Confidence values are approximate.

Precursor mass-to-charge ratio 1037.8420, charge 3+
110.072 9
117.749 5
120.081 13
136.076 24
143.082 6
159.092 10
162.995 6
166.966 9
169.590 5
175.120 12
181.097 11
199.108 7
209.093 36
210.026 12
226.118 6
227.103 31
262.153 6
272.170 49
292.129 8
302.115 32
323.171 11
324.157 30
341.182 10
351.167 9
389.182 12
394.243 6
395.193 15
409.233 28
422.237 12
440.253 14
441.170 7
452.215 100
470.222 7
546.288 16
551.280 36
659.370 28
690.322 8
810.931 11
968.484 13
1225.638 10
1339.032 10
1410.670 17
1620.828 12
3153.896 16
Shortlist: {"[+27.9949]-TPPAGVFYQGWSATPIANGSLGHDIHHPR": "40%"}
Marked peaks: imm(H) (110.07), imm(F) (120.08), imm(Y) (136.08), imm(W) (159.09), y1 (175.12), a2 (199.11), b2-H2O (209.09), int. PAG (226.12), b2 (227.10), y2 (272.17), int. YQ (292.13), int. PPAG (323.17), b3 (324.16), b4 (395.19), y3 (409.23), b5 (452.22), y4 (546.29), b6 (551.28), y5 (659.37), y15++ (810.93), y8 (968.48), y11 (1225.64), y15 (1620.83)

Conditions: The digesting enzyme was trypsin. Source instrument: Q Exactive HF.